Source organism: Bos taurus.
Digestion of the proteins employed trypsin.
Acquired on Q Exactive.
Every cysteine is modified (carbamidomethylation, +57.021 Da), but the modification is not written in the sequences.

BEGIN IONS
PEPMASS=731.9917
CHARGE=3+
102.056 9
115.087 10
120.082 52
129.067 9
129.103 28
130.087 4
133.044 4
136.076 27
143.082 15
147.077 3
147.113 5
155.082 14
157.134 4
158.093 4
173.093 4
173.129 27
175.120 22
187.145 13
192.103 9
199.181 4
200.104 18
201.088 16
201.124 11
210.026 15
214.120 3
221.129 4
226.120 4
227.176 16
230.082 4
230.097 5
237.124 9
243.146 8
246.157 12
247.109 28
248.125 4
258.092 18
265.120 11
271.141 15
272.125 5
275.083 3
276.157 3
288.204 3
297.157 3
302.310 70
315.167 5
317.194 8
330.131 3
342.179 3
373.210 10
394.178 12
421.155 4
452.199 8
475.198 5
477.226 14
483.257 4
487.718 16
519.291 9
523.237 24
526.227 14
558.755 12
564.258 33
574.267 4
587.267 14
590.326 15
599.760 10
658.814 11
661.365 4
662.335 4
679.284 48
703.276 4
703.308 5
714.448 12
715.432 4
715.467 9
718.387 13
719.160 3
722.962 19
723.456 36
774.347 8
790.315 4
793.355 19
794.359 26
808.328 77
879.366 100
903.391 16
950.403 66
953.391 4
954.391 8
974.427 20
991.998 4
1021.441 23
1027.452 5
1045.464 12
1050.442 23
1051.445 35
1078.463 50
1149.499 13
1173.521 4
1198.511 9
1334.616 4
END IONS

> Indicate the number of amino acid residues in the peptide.
Peptide length = 22 residues.

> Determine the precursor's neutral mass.
2192.953 Da, from (m/z − 1.00728) × 3.

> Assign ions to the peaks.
{"102.056": "imm. E", "115.087": "internal-AA-CO", "129.067": "internal-AG", "133.044": "imm. C(cam)", "143.082": "internal-AA", "158.093": "y1-NH3", "173.093": "internal-EA-CO", "173.129": "a2", "175.120": "y1", "200.104": "internal-AAG", "201.088": "internal-EA", "201.124": "b2", "214.120": "internal-AAA", "246.157": "y2", "271.141": "internal-AAAG", "272.125": "internal-AEA", "275.083": "internal-NC", "297.157": "b3-H2O", "315.167": "b3", "317.194": "y3", "330.131": "internal-EAE", "475.198": "b4", "477.226": "y4", "564.258": "y5", "574.267": "b5", "679.284": "y6", "703.308": "b6", "774.347": "b7", "790.315": "y7-H2O", "808.328": "y7", "879.366": "y8", "903.391": "b8", "950.403": "y9", "974.427": "b9", "1021.441": "y10", "1027.452": "b10-H2O", "1045.464": "b10", "1078.463": "y11", "1149.499": "y12", "1173.521": "b12"}

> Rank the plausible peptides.
#1 SLNCVEAEAAAGAAAEDSCAAR: 99%

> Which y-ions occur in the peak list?
y1, y2, y3, y4, y5, y6, y7, y8, y9, y10, y11 and y12.